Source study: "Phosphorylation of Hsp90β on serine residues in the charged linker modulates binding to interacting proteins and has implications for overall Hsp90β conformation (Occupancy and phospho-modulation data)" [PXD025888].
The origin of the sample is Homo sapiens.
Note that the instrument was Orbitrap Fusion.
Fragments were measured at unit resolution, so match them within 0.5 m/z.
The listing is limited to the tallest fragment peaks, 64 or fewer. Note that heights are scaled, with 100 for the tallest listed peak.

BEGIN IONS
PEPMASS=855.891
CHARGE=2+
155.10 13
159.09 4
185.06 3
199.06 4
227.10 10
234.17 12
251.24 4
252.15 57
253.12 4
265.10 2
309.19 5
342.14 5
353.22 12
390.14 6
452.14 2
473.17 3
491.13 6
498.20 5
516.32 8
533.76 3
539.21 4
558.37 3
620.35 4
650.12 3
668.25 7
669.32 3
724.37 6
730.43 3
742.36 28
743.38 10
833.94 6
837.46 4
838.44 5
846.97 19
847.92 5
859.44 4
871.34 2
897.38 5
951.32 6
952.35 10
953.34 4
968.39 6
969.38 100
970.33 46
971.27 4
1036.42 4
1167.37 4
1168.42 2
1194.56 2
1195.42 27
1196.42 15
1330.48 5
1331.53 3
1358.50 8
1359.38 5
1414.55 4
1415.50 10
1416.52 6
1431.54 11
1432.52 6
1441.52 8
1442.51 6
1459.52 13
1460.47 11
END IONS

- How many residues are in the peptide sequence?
  13 amino acid residues.

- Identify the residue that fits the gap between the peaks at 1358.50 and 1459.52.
  A residue mass of 101.05, that of threonine (T), matches the observed gap of 101.02.

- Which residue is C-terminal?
  Lysine (K)

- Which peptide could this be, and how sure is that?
  NR[+10.0083]EEEWDPEYTPK[+8.0142]
Reliability: 99%

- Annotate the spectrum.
  155.10 (y1+) | 159.09 (imm(W)) | 234.17 (y2-H2O+) | 252.15 (y2+) | 353.22 (y3+) | 498.20 (y4-H2O+) | 516.32 (y4+) | 539.21 (b4+) | 668.25 (b5+) | 669.32 (b5+ 13C) | 724.37 (y6-H2O+) | 742.36 (y6+) | 743.38 (y6+ 13C) | 846.97 (precursor-H2O++) | 951.32 (b7-H2O+) | 952.35 (b7-NH3+) | 953.34 (b7-NH3+ 13C) | 969.38 (b7+) | 970.33 (b7+ 13C) | 1195.42 (b9+) | 1196.42 (b9+ 13C) | 1330.48 (a10+) | 1358.50 (b10+) | 1359.38 (b10+ 13C) | 1431.54 (a11+) | 1441.52 (b11-H2O+) | 1459.52 (b11+) | 1460.47 (b11+ 13C)

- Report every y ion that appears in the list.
  y1, y2, y3, y4 and y6.

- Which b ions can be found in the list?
  b4, b5, b7, b9, b10 and b11.